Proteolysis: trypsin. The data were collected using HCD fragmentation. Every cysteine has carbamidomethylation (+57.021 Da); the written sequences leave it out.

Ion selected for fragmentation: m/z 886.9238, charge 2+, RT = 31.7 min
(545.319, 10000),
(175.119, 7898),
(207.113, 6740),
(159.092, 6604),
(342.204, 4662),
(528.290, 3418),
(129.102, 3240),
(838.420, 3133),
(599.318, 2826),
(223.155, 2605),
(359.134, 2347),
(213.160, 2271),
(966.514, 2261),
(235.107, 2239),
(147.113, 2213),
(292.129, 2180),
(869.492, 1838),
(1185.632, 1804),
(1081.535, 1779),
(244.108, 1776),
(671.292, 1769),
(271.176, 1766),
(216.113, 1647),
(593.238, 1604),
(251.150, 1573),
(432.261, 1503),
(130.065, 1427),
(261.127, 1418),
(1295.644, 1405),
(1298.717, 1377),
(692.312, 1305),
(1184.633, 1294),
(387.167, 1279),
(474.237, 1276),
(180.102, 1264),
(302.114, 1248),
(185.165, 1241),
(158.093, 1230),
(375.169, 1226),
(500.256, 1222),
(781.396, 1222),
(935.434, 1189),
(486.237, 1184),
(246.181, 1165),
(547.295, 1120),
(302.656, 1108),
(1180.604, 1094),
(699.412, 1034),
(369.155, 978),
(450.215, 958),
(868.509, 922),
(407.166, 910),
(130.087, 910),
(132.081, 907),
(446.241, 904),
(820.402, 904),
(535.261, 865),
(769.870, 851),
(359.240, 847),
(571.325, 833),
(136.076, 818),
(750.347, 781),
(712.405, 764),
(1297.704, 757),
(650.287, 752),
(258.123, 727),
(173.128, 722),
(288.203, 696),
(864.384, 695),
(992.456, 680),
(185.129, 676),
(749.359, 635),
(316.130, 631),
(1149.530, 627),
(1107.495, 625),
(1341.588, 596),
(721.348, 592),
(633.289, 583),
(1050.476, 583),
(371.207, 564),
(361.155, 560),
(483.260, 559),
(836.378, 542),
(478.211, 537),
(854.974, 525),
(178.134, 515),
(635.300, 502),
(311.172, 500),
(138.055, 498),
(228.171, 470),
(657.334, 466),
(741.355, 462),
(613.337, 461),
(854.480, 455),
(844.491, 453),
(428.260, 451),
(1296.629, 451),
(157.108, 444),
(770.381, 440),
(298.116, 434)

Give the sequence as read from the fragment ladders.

The precursor has m/z 886.9238 and charge 2+, which gives a neutral mass of 1771.833 Da.

y ladder, read from the C-terminal end, beginning with water plus a proton (19.018):
y1 147.113: +128.095 = K
y2 246.181: +99.068 = V
y3 432.261: +186.080 = W
y4 547.295: +115.034 = D
y6 781.396: +234.101 = a gap that could be A + Y, or F + S, or H + P
y7 838.420: +57.024 = G
y8 966.514: +128.094 = K
y9 1081.535: +115.021 = D
y10 1180.604: +99.069 = V
y11 1295.644: +115.040 = D
Final y -> MH+: 477.20 = an open gap

b-ion series, N-terminus onward, starting at 1.007 (a proton):
b2 235.107: +234.100 = a gap that could be A + Y, or F + S, or H + P
b3 292.129: +57.022 = G
b4 478.211: +186.082 = W
b5 593.238: +115.027 = D
b6 692.312: +99.074 = V
b8 935.434: +243.122 = a gap that could be D + K, or R + S
b9 992.456: +57.022 = G
b? 1341.588: +349.132 = a gap that could be W + Y
From the final b ion to the full peptide (MH+, water subtracted): 413.24 = an open gap

Result: (234.100 Da)GWDVDKG(234.101 Da)DWVK, incomplete where a mass is shown.

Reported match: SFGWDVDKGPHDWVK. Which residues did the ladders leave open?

The gap of 234.100 is SF, calculated 234.100.
The gap of 234.101 is PH, calculated 234.112.
The peptide's calculated mass is 1771.832 Da.

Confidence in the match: 0.99
Peak annotations:
207.113 a2
159.092 immonium W
129.102 y1-H2O
838.420 y7
359.134 internal GWD
966.514 y8
235.107 b2
147.113 y1
292.129 b3
1081.535 y9
671.292 b12(2+)
593.238 b5
432.261 y3
1295.644 y11
692.312 b6
781.396 y6
935.434 b8
246.181 y2
547.295 y4
1180.604 y10
450.215 a4
407.166 internal GPHD
130.087 y1-NH3
820.402 y7-H2O
769.870 y13(2+)
992.456 b9
1341.588 b12
478.211 b4
228.171 y2-H2O
741.355 y12(2+)